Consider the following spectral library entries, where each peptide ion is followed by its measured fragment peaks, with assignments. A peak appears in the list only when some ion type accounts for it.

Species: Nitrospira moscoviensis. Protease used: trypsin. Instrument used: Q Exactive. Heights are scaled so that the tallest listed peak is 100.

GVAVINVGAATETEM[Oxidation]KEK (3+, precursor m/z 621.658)
129.066; 6 GA internal
129.103; 100 a2
143.118; 23 VA-CO internal
147.113; 6 y1
157.098; 57 b2
171.113; 15 VA internal
185.165; 13 VI-CO internal
186.124; 21 NV-CO internal
200.141; 5 a3
213.161; 6 VI internal
214.119; 12 NV internal
228.135; 79 b3
271.141; 6 NVG internal
299.209; 7 a4
327.203; 16 b4
342.178; 6 NVGA internal
398.240; 7 AVIN internal
605.786; 5 y11^2
781.381; 7 y6
947.471; 6 y8-CH4SO
1011.468; 8 y8
1018.508; 7 y9-CH4SO
1082.505; 11 y9
1146.568; 17 y11-CH4SO
1210.565; 19 y11
Conf.: firm